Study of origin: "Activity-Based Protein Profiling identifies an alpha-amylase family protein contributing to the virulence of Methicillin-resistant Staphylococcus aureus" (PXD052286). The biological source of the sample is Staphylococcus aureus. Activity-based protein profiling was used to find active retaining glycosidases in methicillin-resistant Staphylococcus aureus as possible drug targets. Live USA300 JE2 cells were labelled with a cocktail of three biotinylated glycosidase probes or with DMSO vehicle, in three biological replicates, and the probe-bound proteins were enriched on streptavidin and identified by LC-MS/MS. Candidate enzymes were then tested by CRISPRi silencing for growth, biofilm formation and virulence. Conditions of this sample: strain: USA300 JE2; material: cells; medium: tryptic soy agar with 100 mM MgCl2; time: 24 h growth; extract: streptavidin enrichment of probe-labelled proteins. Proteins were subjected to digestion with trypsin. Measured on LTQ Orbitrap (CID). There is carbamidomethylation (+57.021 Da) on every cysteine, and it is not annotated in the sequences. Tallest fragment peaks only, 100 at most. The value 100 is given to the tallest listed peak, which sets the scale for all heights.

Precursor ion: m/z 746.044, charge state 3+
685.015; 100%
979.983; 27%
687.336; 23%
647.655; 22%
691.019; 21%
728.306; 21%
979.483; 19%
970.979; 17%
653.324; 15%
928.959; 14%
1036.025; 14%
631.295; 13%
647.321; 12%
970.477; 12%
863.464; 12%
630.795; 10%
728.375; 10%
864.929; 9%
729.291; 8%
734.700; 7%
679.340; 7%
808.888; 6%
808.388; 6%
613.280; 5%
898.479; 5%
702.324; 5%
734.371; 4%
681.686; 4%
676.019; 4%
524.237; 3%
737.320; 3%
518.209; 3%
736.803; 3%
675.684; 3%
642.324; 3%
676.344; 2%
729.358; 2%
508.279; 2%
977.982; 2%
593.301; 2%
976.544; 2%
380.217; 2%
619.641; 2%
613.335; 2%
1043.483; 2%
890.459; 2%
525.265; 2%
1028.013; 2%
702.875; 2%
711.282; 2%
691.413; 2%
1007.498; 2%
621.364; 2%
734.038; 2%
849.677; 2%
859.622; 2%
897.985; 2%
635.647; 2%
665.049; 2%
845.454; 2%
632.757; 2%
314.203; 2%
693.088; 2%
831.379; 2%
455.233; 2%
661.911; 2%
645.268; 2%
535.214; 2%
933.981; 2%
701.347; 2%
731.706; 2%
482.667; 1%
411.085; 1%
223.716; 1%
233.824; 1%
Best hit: HQIEGHDVMNVINQLQTLF
Confidence: 0.98
Runners-up: none
Mods: none
Monoisotopic mass: 2235.1106 Da
Explained intensity: 38%
Source protein: Bacilliredoxin SAV1514 (SAV1514, Q99TX9)
Position in protein: 120-138
Specificity: one end was not made by the enzyme
Stretches of unproven order: H1-M9, N10-V11, N13-Q14
Matched peaks: 380.217: y3+ | 508.279: y4+ | 524.237: b9++ | 621.364: y5+ | 630.795: b11++ | 631.295: b11++ iso1 | 687.336: b12++ | 808.388: b14++ | 808.888: b14++ iso1 | 845.454: y7-H2O+ | 863.464: y7+ | 864.929: b15++ | 928.959: b16++ | 970.477: b17-H2O++ | 970.979: b17-NH3++ | 976.544: y8+ | 979.483: b17++ | 979.983: b17++ iso1 | 1036.025: b18++